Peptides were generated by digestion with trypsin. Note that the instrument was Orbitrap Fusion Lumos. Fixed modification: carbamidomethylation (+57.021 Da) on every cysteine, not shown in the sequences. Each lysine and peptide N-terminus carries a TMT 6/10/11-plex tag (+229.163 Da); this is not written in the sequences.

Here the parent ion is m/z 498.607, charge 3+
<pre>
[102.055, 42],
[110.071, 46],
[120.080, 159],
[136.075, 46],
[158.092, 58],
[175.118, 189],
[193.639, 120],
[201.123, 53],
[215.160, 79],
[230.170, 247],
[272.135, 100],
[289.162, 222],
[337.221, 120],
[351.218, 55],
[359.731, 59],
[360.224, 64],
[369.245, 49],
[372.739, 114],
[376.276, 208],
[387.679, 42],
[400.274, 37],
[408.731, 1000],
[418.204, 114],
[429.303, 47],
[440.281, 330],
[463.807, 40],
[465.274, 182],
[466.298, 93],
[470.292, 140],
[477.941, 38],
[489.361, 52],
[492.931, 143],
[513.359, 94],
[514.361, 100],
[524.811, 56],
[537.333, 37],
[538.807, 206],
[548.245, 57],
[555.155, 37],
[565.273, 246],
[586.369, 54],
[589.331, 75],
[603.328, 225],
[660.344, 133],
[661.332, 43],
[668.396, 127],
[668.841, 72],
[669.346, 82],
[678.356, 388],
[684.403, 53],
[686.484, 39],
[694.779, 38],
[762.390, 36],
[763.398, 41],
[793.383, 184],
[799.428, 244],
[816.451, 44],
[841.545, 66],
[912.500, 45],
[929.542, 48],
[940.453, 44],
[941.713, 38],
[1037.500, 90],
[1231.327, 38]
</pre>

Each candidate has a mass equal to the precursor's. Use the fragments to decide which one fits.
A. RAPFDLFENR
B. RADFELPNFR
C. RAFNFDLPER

Answer: A
Matching the b and y ions to the spectrum gives 17 for A, 4 for B and 4 for C.

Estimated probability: 99%
Assignments:
* 175.118 = y1
* 289.162 = y2
* 418.204 = y3
* 565.273 = y4
* 678.356 = y5
* 793.383 = y6
* 940.453 = y7
* 1037.500 = y8
* 193.639 = b1++
* 351.218 = b4++
* 816.451 = b5
* 408.731 = b5++
* 929.542 = b6
* 465.274 = b6++
* 538.807 = b7++
* 603.328 = b8++
* 660.344 = b9++
* 158.092 = y1-NH3
* 272.135 = y2-NH3
* 548.245 = y4-NH3
* 661.332 = y5-NH3
* 440.281 = b2-NH3
* 537.333 = b3-NH3
* 684.403 = b4-NH3
* 799.428 = b5-NH3
* 492.931 = precursor-NH3+++
* 102.055 = Imm-E
* 120.080 = Imm-F
* 230.170 = intact tag